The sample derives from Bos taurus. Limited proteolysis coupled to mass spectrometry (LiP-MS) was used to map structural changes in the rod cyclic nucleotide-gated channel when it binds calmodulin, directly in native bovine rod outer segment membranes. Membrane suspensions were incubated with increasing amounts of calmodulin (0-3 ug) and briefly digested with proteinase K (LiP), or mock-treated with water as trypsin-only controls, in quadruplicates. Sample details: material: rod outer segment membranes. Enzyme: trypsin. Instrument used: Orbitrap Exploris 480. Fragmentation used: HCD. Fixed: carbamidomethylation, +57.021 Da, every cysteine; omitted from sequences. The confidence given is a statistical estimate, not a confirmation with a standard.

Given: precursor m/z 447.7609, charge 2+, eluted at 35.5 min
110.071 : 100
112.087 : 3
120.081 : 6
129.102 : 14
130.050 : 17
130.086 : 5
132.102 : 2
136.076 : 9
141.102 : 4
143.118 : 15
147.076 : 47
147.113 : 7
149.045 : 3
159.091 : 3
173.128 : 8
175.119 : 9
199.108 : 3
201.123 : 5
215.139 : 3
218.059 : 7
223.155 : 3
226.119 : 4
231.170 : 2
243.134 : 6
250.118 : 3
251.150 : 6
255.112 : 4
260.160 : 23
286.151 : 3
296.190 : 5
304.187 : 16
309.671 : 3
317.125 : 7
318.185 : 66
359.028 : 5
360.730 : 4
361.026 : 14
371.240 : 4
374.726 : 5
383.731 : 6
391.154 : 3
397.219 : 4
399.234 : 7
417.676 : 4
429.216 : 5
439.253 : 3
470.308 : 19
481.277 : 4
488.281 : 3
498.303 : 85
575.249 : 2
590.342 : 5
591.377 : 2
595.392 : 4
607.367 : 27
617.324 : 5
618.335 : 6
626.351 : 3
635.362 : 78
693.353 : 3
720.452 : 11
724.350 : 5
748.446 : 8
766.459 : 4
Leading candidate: REIVHLQ
Conf.: 45%
Competing matches: REIVHIQ (45%)
The sequence fits with Ile and with Leu.
Ions assigned for the leading candidate:
110.07,H immonium
112.09,R-NH3 immonium
130.05,y1-NH3
147.08,y1
223.16,HL-CO internal
243.13,y2-NH3
251.15,HL internal
260.16,y2
286.15,b2
309.67,b5-NH3++
318.19,b5++
371.24,a3
374.73,b6++
397.22,y3
399.23,b3
439.25,precursor-NH3++
470.31,a4
481.28,b4-NH3
498.30,b4
607.37,a5
618.34,b5-NH3
635.36,b5
720.45,a6
748.45,b6